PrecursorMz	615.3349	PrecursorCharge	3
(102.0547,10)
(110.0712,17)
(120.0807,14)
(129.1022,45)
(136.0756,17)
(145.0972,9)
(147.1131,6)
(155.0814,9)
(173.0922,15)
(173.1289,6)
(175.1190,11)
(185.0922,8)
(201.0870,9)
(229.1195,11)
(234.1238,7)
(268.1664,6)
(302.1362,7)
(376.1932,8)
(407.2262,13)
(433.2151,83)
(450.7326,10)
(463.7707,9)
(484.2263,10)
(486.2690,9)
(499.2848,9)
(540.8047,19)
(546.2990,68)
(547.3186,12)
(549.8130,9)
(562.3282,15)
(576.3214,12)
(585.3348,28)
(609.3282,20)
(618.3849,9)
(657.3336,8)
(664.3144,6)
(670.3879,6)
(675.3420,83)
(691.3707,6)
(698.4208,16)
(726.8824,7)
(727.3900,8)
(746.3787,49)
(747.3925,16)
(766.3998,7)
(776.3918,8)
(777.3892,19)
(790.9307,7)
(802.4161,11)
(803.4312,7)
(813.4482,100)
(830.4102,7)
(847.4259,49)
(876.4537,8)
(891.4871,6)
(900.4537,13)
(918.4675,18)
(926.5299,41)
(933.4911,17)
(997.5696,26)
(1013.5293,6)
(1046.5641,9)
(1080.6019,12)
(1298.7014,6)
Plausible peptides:
* KGTQAVLDLATAEIGNSR (confident)
Modifications: none
Formula: C77H134N24O28
Precursor error: +1.6 ppm
Protein match: Polysaccharide deacetylase (Amuc_1616, B2ULZ2)
Protein's organism: Akkermansia muciniphila
Precursor neutral mass: 1842.983 Da
Identified fragments:
175.1190  y1
376.1932  y3
433.2151  y4
546.2990  y5
675.3420  y6
746.3787  y7
847.4259  y8
918.4675  y9
486.2690  b5
585.3348  b6
698.4208  b7
813.4482  b8
407.2262  b8++
926.5299  b9
463.7707  b9++
997.5696  b10
499.2848  b10++
549.8130  b11++
1298.7014  b13
657.3336  y6-H2O
830.4102  y8-NH3
900.4537  y9-H2O
450.7326  y9-H2O++
1013.5293  y10-H2O
1080.6019  b11-H2O
540.8047  b11-H2O++
576.3214  b12-H2O++
609.3282  parent-H2O+++
145.0972  int(AT-CO)
155.0814  int(AT-H2O)
173.0922  int(AT)
201.0870  int(AE)
229.1195  int(LD)
302.1362  int(TAE)
102.0547  immonium E

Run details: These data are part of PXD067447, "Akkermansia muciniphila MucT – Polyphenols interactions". Species of origin: Akkermansia muciniphila ATCC BAA-835. Conditions of this sample: strain: MucT (ATCC BAA-835); material: cells; medium: basal medium; treatment: vehicle control; time: 21 h. Protease: trypsin. Fragmentation: HCD; instrument: Orbitrap Exploris 480.